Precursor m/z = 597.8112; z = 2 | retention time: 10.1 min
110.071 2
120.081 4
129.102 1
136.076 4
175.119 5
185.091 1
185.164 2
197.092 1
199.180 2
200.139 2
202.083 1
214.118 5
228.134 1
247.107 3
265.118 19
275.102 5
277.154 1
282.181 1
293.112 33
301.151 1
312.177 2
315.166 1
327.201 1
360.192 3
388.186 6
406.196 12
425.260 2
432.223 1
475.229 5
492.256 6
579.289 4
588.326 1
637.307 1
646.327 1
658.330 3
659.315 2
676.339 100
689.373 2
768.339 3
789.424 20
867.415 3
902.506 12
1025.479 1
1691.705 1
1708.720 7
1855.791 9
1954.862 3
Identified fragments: 136.08 is Imm-Y, 175.12 is y1, 185.09 is int PS, 265.12 is a2, 275.10 is b2-18, 277.15 is int YI, 293.11 is b2, 388.19 is b3-18, 406.20 is b3, 475.23 is y4-17, 492.26 is y4, 579.29 is y5, 658.33 is y6-18, 659.32 is y6-17, 676.34 is y6, 789.42 is y7, 902.51 is y8
Top hit: EYIIPSPGYR
Reliability: 99%
Runners-up: none
Modified residues: none; Formula: C56H83N13O16; Mass error: -0.2 ppm; Share of listed intensity explained: 78%; Bonds covered: 6 of 9; Stretches of unproven order: E1-Y2, P7-Y9

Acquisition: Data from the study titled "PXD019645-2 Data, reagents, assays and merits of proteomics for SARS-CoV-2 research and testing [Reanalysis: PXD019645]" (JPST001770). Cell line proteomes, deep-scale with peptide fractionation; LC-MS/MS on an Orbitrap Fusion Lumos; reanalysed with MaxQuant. Protease for the digest: trypsin. Instrument | Orbitrap Fusion Lumos.